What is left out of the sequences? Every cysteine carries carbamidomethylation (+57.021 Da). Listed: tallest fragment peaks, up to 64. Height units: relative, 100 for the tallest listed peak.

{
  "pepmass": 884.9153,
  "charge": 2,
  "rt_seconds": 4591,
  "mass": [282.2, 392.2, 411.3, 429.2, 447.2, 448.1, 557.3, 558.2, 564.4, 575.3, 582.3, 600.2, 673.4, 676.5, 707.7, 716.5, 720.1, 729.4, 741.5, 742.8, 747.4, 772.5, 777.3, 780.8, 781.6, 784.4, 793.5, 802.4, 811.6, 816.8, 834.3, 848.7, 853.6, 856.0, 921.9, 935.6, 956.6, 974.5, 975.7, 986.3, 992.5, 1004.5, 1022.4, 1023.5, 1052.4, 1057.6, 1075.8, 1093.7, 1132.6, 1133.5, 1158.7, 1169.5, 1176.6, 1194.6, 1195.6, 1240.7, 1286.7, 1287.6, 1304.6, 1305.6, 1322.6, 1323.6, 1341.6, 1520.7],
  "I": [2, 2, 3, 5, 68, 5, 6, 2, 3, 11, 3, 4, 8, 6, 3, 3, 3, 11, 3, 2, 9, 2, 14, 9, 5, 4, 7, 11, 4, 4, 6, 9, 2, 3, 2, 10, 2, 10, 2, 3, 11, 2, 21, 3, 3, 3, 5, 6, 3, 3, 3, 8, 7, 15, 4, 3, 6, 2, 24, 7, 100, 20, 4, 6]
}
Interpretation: TAPSATAFSSATTQPTTE - 99%
Mods: none; Precursor mass error: -0.1 ppm; Matched intensity: 69%; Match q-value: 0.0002; Species: Schizosaccharomyces pombe; Residues whose order the peaks leave open: T1-A5, S10-A11, P15-T16, T17-E18
Peak annotations:
429.2: y4-H2O
447.2: y4
448.1: y4+i
557.3: y5-H2O
575.3: y5
582.3: b7-H2O
600.2: b7
676.5: y6
729.4: b8-H2O
747.4: b8
777.3: y7
834.3: b9
935.6: y9
974.5: b11-H2O
992.5: b11
1004.5: y10-H2O
1022.4: y10
1023.5: y10+i
1169.5: y11
1176.6: b13-H2O
1194.6: b13
1195.6: b13+i
1240.7: y12
1304.6: b14-H2O
1322.6: b14
1341.6: y13
1520.7: b16

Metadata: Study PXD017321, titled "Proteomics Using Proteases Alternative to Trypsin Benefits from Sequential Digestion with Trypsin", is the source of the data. The sample was taken from Schizosaccharomyces pombe OY26. Conditions of this sample: strain: oy26; material: whole cell lysate; extract: in-gel digest with GluC. Protein cleavage by Glu-C. How were the spectra acquired? On LTQ Orbitrap Elite, using CID. The fragment scans are low resolution (about ±0.5 m/z).